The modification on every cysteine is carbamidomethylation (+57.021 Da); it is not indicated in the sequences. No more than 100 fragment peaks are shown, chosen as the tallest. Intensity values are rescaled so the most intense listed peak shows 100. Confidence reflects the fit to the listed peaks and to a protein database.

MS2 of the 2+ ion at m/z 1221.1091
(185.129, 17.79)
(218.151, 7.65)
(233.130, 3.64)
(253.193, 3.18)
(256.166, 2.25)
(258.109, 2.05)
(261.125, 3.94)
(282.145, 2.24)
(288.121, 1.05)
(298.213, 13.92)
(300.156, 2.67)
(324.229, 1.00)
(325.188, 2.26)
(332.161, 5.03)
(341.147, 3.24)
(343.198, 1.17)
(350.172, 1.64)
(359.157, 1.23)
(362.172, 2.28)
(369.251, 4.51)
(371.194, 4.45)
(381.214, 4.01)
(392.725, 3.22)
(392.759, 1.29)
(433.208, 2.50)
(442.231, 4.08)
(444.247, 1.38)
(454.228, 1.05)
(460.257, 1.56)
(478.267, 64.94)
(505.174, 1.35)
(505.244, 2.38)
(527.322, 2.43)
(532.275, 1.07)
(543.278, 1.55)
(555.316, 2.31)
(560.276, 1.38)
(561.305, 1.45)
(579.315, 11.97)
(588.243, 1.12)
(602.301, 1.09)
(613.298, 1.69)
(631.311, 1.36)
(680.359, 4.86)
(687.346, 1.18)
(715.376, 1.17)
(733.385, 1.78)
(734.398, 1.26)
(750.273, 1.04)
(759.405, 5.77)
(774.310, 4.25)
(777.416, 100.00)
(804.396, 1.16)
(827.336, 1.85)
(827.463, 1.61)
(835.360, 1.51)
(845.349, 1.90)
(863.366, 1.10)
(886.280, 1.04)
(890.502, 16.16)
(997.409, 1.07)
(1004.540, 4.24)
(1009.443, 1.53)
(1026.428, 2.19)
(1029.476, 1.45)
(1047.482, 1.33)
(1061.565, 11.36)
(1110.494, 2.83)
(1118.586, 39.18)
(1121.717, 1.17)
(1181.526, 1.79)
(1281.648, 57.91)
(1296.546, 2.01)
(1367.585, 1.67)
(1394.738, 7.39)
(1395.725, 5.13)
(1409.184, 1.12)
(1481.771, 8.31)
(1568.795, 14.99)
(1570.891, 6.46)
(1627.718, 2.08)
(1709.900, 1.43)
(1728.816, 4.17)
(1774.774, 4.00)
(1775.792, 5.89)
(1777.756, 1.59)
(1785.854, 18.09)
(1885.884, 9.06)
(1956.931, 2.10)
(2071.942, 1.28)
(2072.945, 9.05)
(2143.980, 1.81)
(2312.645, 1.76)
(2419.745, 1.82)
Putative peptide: AIIAN(deam)ATGCSSIYGGNLPTTPYAK, probability 98%
Molecular formula: C107H169N27O36S
Calculated mass: 2440.1944 Da
Mass error: +3.8 ppm
Bonds covered: 20 of 23
Interpreted peaks: y2 +AK at 218.151, y3 +Y at 381.214, y4 +P at 478.267, y5 +T at 579.315, y6 +T at 680.359, y7 +P at 777.416, y8 +L at 890.502, y9 +N at 1004.540, y10 +G at 1061.565, y11 +G at 1118.586, y12 +Y at 1281.648, y13 +I at 1394.738, y14 +S at 1481.771, y15 +S at 1568.795, y16 +C at 1728.816, y17 +G at 1785.854, y20 +N(deam)AT at 2072.945, y21 +A at 2143.980, b2 +AI at 185.129, b3 +I at 298.213, b4 +A at 369.251, b6 +N(deam)A at 555.316, b11 at 1047.482, y4-H2O at 460.257, y5-H2O at 561.305, y7-H2O at 759.405, b11-H2O at 1029.476, a6 at 527.322, internal PY-CO at 233.130, internal AN(deam)A at 258.109, internal PY at 261.125, internal N(deam)AT at 288.121, internal IAN(deam) at 300.156, internal NLP at 325.188, internal PYA at 332.161, internal AN(deam)AT at 359.157, internal TPY at 362.172, internal IAN(deam)A at 371.194, internal TPYA at 433.208, internal PTTPY at 560.276, internal PTTPYA at 631.311

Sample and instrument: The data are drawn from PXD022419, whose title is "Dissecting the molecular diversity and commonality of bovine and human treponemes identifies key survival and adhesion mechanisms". Recorded for this sample: organism: Treponema phagedenis; material: cell pellet. Enzyme used for proteolysis: trypsin. Instrument used: Q Exactive.